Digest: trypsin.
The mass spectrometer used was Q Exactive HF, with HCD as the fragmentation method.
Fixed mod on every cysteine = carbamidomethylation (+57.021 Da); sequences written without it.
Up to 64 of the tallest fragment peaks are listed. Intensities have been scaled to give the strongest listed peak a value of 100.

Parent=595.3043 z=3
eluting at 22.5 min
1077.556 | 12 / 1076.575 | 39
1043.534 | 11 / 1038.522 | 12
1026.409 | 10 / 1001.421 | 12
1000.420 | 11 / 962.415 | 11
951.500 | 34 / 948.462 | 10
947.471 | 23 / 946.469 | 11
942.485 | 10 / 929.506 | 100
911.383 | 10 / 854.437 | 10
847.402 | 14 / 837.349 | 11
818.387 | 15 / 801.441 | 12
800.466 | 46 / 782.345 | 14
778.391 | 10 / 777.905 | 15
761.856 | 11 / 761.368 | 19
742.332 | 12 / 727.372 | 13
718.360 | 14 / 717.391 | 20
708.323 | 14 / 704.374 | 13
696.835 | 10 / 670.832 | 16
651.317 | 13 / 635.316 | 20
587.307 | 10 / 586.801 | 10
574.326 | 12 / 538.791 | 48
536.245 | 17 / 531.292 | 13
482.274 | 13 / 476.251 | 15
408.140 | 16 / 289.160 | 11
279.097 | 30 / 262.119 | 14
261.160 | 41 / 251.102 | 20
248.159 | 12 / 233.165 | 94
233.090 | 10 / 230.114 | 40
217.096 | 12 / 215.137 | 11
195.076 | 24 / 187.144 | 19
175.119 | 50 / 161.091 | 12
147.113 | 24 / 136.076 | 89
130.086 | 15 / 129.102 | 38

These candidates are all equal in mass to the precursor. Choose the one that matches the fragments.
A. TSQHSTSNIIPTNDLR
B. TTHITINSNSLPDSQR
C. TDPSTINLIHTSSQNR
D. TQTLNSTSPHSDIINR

Answer D: TQTLNSTSPHSDIINR.

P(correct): 99%
Marked peaks: y1 (175.119); y2 (289.160); y6 (717.391); y7 (854.437); y8 (951.500); y8 2+ (476.251); y9 (1038.522); y12 2+ (670.832); y13 2+ (727.372); y14 2+ (777.905); b2 (230.114); y13-H2O 2+ (718.360)